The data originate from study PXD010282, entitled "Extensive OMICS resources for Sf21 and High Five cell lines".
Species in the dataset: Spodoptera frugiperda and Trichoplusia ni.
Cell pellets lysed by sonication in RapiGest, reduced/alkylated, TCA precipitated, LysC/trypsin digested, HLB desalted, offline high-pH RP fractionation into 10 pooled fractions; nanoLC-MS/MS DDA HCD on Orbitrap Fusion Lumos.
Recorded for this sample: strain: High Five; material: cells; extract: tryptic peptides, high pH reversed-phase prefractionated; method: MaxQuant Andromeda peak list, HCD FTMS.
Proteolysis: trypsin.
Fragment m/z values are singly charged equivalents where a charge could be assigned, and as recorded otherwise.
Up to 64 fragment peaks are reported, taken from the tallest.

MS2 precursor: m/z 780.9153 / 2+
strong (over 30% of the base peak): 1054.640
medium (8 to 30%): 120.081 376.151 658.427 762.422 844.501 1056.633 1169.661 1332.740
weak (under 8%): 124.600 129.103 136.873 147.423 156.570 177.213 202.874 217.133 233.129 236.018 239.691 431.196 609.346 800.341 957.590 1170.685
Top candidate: MPYDPLWSVIAIR
Conf.: 99%
Mods: none; Calculated mass: 1559.8170 Da; Cleavages seen: 6 of 12; Observed mass: 1559.816 Da
Fragment assignments: {"658.427": "y6", "844.501": "y7", "957.590": "y8", "1054.640": "y9", "1169.661": "y10", "1332.740": "y11", "376.151": "internal PYD"}